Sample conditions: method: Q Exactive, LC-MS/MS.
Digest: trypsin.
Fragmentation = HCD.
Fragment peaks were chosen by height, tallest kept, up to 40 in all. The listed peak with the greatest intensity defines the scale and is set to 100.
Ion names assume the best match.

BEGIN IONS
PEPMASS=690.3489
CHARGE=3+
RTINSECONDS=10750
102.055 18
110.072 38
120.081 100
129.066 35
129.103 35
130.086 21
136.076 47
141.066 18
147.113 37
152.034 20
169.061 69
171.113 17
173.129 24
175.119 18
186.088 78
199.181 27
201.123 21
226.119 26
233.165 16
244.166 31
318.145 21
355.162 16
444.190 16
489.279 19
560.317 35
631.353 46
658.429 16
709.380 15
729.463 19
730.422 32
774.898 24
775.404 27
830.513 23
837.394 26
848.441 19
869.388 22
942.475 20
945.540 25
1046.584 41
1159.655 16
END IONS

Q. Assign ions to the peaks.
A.
- 147.113: y1 +K
- 658.429: y5
- 729.463: y6 +A
- 830.513: y7 +T
- 945.540: y8 +D
- 1046.584: y9 +T
- 709.380: y12²⁺ +EEL
- 774.898: y13²⁺ +M
- 848.441: y14²⁺ +F
- 942.475: y16²⁺ +ST
- 186.088: b2 +GQ
- 129.103: y1-H2O
- 130.086: y1-NH3
- 169.061: b2-NH3
- 102.055: E immonium
- 120.081: F immonium
- 775.404: y13²⁺ isotope

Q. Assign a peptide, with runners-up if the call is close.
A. GQSTFMEELTDTAEIIRK
Confidence: very strong

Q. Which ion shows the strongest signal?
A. m/z 120.081: F immonium, the immonium ion of phenylalanine.

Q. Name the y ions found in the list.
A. y1, y5, y6, y7, y8, y9, y12, y13, y14 and y16.

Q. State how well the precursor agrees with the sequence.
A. Error +4.9 ppm vs. calculated m/z 690.3455.

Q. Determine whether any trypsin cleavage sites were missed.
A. Uncut after R17; total 1.